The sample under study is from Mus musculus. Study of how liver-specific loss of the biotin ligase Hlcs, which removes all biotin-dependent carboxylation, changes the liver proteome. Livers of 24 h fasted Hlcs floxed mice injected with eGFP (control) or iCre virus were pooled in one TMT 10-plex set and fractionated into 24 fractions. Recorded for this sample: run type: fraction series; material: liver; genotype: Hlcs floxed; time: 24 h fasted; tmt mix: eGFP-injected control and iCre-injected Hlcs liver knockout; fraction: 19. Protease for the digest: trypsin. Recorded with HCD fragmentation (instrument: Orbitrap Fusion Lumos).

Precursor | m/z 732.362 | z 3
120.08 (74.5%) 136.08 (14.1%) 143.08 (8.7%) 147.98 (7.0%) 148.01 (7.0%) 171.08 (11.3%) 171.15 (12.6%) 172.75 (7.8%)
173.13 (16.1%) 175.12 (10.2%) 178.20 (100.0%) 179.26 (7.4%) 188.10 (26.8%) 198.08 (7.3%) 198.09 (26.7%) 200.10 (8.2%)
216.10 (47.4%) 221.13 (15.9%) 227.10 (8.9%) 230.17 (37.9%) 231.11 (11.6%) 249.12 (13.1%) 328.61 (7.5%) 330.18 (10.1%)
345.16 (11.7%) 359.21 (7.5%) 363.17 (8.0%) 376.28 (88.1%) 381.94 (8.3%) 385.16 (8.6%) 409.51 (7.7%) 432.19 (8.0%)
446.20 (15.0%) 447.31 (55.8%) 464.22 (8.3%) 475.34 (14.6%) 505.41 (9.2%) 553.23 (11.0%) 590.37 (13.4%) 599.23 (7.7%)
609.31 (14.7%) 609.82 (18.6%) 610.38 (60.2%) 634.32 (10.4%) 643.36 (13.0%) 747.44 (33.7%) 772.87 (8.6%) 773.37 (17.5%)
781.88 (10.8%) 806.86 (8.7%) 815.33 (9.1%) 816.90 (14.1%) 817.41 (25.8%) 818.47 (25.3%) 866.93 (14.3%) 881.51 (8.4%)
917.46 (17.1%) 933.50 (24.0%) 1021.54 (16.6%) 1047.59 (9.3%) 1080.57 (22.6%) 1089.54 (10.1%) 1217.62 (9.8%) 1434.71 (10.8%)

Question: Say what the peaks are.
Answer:
mz,ion
120.08,imm. F
136.08,imm. Y
188.10,a2
198.09,b2-H2O
200.10,internal AQ
216.10,b2
221.13,internal TF-CO
230.17,cleaved tag
231.11,internal TF-H2O
249.12,internal TF
345.16,b3-H2O
363.17,b3
376.28,y1
446.20,b4-H2O
447.31,y2
464.22,b4
609.31,y8^2+
609.82,y8^2+ iso1
610.38,y3
634.32,b6
747.44,y4
772.87,y11-NH3^2+
816.90,y12^2+
817.41,y12^2+ iso1
818.47,y5
933.50,y6
1080.57,y7
1217.62,y8

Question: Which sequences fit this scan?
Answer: NTFTVAQSEHFDAHYAK[+229.1629] [confident]

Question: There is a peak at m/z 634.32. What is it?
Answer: The ion observed at m/z 634.32 is b6. It represents the first 6 residues (NTFTVA), charge 1+.

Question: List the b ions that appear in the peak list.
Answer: b2, b3, b4 and b6.